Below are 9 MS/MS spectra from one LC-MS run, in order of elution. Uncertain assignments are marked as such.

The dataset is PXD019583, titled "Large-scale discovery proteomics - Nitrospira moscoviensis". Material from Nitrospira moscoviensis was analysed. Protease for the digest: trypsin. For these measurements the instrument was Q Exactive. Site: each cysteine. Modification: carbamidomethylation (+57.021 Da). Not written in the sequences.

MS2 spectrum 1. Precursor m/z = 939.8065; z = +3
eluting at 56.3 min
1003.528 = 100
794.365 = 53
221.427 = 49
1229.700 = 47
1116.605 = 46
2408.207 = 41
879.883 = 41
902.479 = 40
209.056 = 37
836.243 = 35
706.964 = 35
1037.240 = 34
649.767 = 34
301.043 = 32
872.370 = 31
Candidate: LAAGGHEIASHGYGHELITAQGPQVFR as its M+1 isotope
Conf.: uncertain, 60%
Next best: none close
Labelled peaks:
794.365  b16^2
902.479  y8
1003.528  y9
1116.605  y10
1229.700  y11

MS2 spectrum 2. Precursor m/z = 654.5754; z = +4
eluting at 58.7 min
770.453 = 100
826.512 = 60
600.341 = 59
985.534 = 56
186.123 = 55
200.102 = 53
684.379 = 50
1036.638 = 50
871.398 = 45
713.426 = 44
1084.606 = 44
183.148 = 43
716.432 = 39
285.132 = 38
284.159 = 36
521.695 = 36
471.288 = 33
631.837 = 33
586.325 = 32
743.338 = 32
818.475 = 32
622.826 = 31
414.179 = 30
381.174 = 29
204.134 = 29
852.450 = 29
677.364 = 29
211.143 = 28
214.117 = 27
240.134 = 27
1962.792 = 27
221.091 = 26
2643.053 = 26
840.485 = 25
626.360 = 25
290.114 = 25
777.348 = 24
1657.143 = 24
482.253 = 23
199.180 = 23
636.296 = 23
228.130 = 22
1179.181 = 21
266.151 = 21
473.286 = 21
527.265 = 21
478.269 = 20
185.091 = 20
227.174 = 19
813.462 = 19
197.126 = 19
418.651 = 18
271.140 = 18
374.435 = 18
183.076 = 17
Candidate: FHELTDQLM(+15.99)DPSVVSQPEQLRK as its M+2 isotope
Conf.: probable, 90%
Next best: none close
Labelled peaks:
266.151  PSV-18 internal
284.159  PSV internal
285.132  b2
414.179  b3
527.265  b4
684.379  y12^2
743.338  b6
770.453  y6
871.398  b7
985.534  y8
1084.606  y9

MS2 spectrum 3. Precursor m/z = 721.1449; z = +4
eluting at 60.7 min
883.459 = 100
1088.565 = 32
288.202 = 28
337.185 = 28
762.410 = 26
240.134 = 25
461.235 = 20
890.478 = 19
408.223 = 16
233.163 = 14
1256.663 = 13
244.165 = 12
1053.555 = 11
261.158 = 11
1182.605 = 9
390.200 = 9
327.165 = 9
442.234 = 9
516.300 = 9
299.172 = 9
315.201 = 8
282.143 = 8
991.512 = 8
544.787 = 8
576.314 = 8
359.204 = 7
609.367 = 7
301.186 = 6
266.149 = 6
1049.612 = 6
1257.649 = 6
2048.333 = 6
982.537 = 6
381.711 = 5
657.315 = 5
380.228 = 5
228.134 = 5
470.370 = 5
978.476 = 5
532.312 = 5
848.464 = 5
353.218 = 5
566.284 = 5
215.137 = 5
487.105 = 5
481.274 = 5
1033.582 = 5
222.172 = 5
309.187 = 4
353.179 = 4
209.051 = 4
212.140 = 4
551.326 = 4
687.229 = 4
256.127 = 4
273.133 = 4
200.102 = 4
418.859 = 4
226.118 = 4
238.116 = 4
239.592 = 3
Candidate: QAVAAKPAAIQPAPAPAAPAPTGAPVYDLR as its M+1 isotope
Conf.: probable, 90%
Next best: none close
Labelled peaks:
200.102  b2
226.118  GAP internal
238.116  PTG-18 internal
240.134  PAA internal
256.127  PTG internal
266.149  PAP internal
282.143  b3-17
288.202  y2
299.172  b3
327.165  APTG internal
337.185  PAPA internal
353.179  b4-17
353.218  PAAI internal
381.711  y6^2
408.223  y7-18^2
481.274  PAAIQ internal
516.300  b11-18^2
544.787  y10^2
551.326  b6-18
566.284  y4
762.410  y6
890.478  y8
991.512  y9
1049.612  b11
1088.565  y10
1256.663  y12

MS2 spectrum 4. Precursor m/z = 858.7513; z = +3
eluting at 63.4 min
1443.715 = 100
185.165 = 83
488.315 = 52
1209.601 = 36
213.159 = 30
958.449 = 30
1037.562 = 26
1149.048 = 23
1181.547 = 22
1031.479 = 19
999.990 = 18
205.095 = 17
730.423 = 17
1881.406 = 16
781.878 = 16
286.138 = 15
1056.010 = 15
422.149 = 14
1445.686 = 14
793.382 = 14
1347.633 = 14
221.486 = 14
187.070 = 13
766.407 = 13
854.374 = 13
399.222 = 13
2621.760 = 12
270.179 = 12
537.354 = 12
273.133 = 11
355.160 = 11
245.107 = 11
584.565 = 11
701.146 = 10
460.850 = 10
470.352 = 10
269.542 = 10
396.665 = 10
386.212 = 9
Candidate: IVGEIM(+15.99)GNYHPHGDSAIYDTLVR as its M+1 isotope
Conf.: favoured, 75%
Next best: IVGEIM(+15.99)GN(+0.98)YHPHGDSAIYDTLVR (outside chance, 15%)
Deamidation and a 13C precursor both add about 1 Da.
Labelled peaks for the first candidate:
185.165  a2
187.070  GE internal
213.159  b2
270.179  b3
286.138  VGE internal
399.222  b4
488.315  y4
766.407  y6
781.878  y14-18^2
1031.479  y18^2
1037.562  y9
1209.601  y11
1347.633  b12-17
1443.715  y13

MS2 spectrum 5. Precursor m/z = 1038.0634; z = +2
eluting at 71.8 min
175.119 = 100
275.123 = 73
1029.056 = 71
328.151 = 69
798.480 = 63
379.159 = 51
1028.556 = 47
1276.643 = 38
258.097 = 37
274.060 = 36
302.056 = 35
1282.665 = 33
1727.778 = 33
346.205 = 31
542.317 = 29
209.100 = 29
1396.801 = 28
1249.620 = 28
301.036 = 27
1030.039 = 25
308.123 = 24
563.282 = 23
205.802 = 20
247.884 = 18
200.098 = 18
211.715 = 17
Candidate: GSYALAVISEREPGTLIAAR as its M+1 isotope
Conf.: probable, 90%
Next best: none close
Labelled peaks:
175.119  y1
308.123  b3
379.159  b4
542.317  y10^2
563.282  b6
798.480  y8
1028.556  precursor-18^2
1029.056  precursor-17^2
1276.643  b12
1282.665  y12-17

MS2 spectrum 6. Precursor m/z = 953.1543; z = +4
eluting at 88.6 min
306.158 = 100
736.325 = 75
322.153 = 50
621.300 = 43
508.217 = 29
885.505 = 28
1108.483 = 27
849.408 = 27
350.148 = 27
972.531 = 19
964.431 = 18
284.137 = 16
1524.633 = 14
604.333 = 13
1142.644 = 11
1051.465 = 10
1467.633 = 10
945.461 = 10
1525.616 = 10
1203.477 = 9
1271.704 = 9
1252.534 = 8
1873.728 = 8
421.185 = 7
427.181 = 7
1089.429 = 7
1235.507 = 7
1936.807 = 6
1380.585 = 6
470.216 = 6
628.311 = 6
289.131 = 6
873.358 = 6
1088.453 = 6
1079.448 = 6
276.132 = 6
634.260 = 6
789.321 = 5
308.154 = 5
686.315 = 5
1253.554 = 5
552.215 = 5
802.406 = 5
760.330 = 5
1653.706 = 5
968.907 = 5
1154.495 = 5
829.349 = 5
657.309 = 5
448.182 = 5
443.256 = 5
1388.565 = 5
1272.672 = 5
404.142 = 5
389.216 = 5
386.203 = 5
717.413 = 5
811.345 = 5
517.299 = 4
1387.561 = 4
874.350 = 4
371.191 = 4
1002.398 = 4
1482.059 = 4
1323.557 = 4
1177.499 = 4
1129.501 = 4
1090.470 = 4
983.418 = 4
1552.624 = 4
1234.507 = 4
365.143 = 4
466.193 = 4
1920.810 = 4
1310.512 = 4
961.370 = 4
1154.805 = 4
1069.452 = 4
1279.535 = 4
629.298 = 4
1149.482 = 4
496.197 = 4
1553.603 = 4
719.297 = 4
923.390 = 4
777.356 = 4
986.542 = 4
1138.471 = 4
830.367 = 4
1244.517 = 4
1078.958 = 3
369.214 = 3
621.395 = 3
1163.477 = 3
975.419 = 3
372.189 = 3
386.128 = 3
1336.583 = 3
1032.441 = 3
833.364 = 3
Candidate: YWSNYTWHGDQNPAHPWW(+31.99)SGAQGSDIDLSDMR
Conf.: outside chance, 20%
Next best: YWSNYTWHGDQNPAHPW(+31.99)WSGAQGSDIDLSDMR (outside chance, 20%)
Positional isomers that this scan does not fully resolve.
Labelled peaks for the first candidate:
284.137  PW internal
289.131  y2-17
306.158  y2
322.153  a2
350.148  b2
365.143  SNY internal
421.185  y3
466.193  SNYT internal
508.217  y4
621.300  y5
719.297  y6-17
736.325  y6
849.408  y7
964.431  y8
968.907  b16-18^2
1051.465  y9
1090.470  y10-18
1108.483  y10
1129.501  y20^2
1138.471  b8
1310.512  b10
1336.583  y24^2
1552.624  b12
1936.807  b16-18

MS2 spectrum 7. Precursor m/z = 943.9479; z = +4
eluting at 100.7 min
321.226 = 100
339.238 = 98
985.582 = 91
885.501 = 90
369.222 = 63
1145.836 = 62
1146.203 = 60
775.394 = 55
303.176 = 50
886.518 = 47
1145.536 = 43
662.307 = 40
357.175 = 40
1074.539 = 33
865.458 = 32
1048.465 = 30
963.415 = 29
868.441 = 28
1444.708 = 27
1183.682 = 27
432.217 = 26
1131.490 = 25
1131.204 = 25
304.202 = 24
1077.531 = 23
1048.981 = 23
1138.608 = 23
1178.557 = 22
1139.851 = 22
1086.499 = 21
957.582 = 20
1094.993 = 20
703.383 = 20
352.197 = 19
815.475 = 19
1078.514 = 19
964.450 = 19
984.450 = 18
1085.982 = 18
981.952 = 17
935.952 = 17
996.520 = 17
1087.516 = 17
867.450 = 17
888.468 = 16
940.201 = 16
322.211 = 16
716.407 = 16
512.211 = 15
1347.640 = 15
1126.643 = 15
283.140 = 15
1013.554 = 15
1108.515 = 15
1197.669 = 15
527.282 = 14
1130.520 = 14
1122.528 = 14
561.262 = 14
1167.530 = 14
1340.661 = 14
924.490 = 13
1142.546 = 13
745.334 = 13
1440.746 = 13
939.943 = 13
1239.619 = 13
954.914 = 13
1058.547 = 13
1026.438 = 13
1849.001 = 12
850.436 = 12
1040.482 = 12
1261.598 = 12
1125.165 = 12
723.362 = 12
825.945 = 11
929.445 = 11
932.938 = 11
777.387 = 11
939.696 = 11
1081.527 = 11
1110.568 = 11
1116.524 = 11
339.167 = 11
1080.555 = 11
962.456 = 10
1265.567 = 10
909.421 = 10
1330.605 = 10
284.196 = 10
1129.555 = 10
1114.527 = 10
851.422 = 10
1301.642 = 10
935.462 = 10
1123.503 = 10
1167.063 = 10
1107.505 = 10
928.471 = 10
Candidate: none found

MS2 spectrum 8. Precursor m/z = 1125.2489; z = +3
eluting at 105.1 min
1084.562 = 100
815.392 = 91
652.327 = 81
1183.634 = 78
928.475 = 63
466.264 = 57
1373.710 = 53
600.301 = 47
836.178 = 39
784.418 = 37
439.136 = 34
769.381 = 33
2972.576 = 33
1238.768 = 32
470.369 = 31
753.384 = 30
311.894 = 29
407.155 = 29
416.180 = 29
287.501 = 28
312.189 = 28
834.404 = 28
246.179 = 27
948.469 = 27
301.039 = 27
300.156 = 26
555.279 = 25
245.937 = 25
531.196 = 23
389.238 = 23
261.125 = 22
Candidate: SNVDLAIAYPITPQSETM(+15.99)QLVGVLYGEGYVK as its M+2 isotope
Conf.: probable, 85%
Next best: none close
Labelled peaks:
246.179  y2
261.125  YP internal
300.156  DLA internal
312.189  PIT internal
407.155  YGEG internal
416.180  b4
466.264  y4
600.301  b6
652.327  y6
784.418  b8
815.392  y7
928.475  y8
1084.562  y10
1183.634  y11

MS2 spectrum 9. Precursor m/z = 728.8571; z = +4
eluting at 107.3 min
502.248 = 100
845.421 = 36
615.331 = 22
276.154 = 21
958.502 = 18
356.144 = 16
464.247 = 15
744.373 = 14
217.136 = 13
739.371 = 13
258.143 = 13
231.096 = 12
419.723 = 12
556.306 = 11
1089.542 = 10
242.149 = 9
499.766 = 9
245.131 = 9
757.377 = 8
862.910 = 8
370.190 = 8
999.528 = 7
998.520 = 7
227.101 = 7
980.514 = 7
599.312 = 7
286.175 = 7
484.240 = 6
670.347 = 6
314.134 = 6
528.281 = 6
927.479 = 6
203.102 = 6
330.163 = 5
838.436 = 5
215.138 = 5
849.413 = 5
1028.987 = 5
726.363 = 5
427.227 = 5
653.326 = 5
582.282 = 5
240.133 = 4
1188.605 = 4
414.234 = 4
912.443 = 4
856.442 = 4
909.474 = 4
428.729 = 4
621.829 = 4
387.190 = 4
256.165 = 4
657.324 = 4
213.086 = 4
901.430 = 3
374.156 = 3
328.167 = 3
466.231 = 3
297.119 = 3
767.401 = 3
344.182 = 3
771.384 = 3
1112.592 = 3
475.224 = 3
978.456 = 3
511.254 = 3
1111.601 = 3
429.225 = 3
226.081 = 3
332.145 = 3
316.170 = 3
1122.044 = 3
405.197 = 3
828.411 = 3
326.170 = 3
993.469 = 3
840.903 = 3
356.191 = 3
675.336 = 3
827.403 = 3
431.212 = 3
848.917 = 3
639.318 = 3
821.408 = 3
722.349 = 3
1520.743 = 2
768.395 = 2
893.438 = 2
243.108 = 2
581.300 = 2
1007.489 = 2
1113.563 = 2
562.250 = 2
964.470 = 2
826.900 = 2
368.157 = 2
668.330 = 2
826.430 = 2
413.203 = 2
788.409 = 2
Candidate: TALQNAASVAALMLTTEVMITEIPEEK plus a calcium ion in place of two protons (+37.947 Da), site not determined
Conf.: probable, 90%
Next best: none close
Labelled peaks:
203.102  y3^2
213.086  TE-18 internal
215.138  LT internal
217.136  LM-28 internal
227.101  PE internal
231.096  TE internal
242.149  LQ internal
243.108  QN internal
245.131  LM internal
256.165  AAL internal
258.143  y2-18
276.154  y2
286.175  b3
316.170  ALM internal
326.170  ITE-18 internal
344.182  ITE internal
356.144  PEE internal
356.191  LQN internal
387.190  y3-18
405.197  y3
414.234  b4
427.227  ALQN internal
484.240  y4-18
502.248  y4
511.254  b5-17
528.281  b5
581.300  b6-18
582.282  b6-17
599.312  b6
615.331  y5
653.326  b7-17
670.347  b7
726.363  y6-18
739.371  b8-18
744.373  y6
757.377  b8
827.403  y7-18
828.411  y7-18 isotope
838.436  b9-18
845.421  y7
856.442  b9
909.474  b10-18
927.479  b10
958.502  y8
980.514  b11-18
993.469  y17^2
998.520  b11
999.528  b11 isotope
1028.987  y18^2
1089.542  y9
1111.601  b12
1122.044  y20^2
1188.605  y10